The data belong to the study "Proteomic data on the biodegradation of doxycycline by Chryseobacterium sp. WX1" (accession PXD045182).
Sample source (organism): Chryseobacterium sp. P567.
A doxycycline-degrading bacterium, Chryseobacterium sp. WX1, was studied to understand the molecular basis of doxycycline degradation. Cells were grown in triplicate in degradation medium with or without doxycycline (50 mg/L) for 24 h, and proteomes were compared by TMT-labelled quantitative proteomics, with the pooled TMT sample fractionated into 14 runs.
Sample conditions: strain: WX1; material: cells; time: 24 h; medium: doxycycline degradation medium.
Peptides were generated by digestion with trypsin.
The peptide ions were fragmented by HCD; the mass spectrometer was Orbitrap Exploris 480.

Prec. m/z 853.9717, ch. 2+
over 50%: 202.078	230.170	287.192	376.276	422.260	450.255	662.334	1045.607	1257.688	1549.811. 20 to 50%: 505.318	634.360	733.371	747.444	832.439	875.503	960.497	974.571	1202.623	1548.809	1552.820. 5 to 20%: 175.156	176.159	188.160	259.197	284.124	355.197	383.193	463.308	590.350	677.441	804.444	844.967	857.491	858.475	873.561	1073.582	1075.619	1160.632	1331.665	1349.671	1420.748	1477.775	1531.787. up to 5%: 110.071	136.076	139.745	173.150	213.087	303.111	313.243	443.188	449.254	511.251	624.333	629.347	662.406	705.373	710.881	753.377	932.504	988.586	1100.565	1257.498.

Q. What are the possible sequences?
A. [+229.1629]-GYPDAVQLEEK[+229.1629]
Probability correct: 99%

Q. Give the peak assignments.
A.
ion	m/z
y1	376.276
y2	505.318
y3	634.360
y4	747.444
y5	875.503
y6	974.571
y7	1045.607
y8	1160.632
y9	1257.688
y9(2+)	629.347
y10	1420.748
y10(2+)	710.881
b1	287.192
b2	450.255
b4	662.334
b5	733.371
b6	832.439
b7	960.497
b8	1073.582
b9	1202.623
b10	1331.665
y5-H2O	857.491
y5-NH3	858.475
a1	259.197
a2	422.260
a5	705.373
a6	804.444
a7	932.504
p-H2O(2+)	844.967
PD internal	213.087
PDA internal	284.124
PDAV internal	383.193
PDAVQ internal	511.251
PDAVQL internal	624.333
immonium Y	136.076
whole tag	230.170

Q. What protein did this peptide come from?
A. RsmB/NOP family class I SAM-dependent RNA methyltransferase (EU348_15360, A0A411DQ27, Chryseobacterium indologenes), residues 182 to 192.

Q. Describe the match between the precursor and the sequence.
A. Computed m/z 853.9719, giving -0.2 ppm error.

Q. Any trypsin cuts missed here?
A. No missed cleavages.